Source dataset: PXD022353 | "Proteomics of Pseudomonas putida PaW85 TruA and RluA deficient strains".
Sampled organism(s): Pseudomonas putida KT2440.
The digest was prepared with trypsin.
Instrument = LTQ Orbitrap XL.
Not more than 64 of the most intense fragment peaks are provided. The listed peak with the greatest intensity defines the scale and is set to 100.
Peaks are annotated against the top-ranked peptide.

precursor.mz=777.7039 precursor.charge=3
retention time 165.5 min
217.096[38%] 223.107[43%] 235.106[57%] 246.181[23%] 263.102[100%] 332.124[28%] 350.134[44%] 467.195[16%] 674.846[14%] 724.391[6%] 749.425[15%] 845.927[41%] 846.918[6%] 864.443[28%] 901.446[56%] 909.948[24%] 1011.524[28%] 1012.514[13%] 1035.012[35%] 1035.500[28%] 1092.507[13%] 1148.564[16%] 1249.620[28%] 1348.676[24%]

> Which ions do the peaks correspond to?
| m/z | ion |
|---|---|
| 235.106 | a2 |
| 246.181 | y2 |
| 263.102 | b2 |
| 332.124 | b3-H2O |
| 350.134 | b3 |
| 674.846 | y12^2 |
| 724.391 | y13^2 |
| 749.425 | y7 |
| 845.927 | y15^2 |
| 864.443 | y8 |
| 901.446 | y16-NH3^2 |
| 909.948 | y16^2 |
| 1011.524 | y9 |
| 1035.012 | y18^2 |
| 1092.507 | y19^2 |
| 1148.564 | y10 |
| 1249.620 | y11 |
| 1348.676 | y12 |

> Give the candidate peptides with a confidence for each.
FDSYQNEVVTHFN[+0.9840]STAMLVK, probability 0.98

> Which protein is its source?
Z-ring associated protein G (PP_1309, Q88NA3), residues 48 to 67.